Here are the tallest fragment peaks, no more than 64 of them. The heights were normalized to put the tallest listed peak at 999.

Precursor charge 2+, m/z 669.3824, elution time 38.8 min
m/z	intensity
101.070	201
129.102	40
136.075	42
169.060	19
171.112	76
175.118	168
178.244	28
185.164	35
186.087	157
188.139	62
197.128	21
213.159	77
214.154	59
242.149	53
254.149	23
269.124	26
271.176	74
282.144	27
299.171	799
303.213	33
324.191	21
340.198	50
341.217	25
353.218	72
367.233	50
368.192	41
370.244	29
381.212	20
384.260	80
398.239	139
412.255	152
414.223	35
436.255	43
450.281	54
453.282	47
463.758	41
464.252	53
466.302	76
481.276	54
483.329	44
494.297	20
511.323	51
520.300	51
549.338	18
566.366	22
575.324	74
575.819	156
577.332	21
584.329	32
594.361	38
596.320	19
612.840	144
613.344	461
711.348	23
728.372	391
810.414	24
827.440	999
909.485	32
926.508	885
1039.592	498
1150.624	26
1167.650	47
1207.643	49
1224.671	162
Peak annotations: 101.070 Q immonium; 136.075 Y immonium; 171.112 b2; 175.118 y1; 185.164 internal LV-CO; 186.087 internal GQ; 213.159 internal LV; 214.154 internal QL-CO; 242.149 internal QL; 271.176 a3; 282.144 b3-NH3; 299.171 b3; 303.213 y2; 341.217 internal QLV; 384.260 a4; 398.239 internal GQLV; 412.255 b4; 414.223 y6 2+; 450.281 y3; 463.758 y7 2+; 483.329 a5; 494.297 b5-NH3; 511.323 b5; 520.300 y8 2+; 575.324 y9-H2O 2+; 575.819 y9-NH3 2+; 584.329 y9 2+; 596.320 y4-NH3; 612.840 y10 2+; 613.344 y4; 711.348 y5-NH3; 728.372 y5; 810.414 y6-NH3; 827.440 y6; 909.485 y7-NH3; 926.508 y7; 1039.592 y8; 1150.624 y9-NH3; 1167.650 y9; 1207.643 y10-NH3; 1224.671 y10
Proposed sequence: IGQLVVDYFKR
Confidence: 0.99
Mods: none; Formula: C63H100N16O16; Theoretical neutral mass: 1336.7503 Da; Error: -0.1 ppm; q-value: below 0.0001; Order taken from the database: none

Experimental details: Derived from Prevotella intermedia ATCC 25611 = DSM 20706. Cleaved with trypsin. Instrument | Orbitrap Fusion Lumos.